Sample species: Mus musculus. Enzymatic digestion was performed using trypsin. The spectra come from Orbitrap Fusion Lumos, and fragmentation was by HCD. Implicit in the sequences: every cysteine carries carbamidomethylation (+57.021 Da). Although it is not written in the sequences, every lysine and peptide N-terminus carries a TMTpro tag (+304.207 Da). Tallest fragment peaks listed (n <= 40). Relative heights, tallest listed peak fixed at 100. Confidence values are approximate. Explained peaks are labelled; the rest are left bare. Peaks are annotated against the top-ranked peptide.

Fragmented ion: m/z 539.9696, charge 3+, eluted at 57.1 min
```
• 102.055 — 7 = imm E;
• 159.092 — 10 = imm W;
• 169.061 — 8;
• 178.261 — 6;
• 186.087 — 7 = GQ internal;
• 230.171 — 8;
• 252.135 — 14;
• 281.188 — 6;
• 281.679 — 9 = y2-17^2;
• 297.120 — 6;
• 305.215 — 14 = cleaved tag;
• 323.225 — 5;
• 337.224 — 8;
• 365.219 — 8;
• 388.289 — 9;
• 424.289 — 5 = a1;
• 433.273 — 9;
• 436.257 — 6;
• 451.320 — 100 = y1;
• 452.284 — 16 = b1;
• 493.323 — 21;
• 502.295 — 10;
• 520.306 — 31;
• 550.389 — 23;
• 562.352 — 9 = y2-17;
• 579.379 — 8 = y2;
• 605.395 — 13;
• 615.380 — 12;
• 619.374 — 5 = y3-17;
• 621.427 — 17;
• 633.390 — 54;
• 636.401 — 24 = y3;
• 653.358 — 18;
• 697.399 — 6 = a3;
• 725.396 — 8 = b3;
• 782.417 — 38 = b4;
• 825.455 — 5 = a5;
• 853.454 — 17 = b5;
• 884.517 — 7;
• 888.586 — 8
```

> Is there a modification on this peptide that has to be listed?
No modification to report.

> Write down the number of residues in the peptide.
Length: 9 residues.

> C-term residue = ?
K = lysine.

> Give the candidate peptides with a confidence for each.
FSWGAEGQK
Posterior probability: 0.99

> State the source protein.
Isoform 4 of Myelin basic protein (Mbp, P04370-4), residues 138 to 146 (shared; other genes: 1).

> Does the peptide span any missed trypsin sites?
None were missed.

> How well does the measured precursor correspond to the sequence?
Expected m/z 539.9675; deviation +3.8 ppm.

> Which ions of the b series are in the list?
b1, b3, b4 and b5.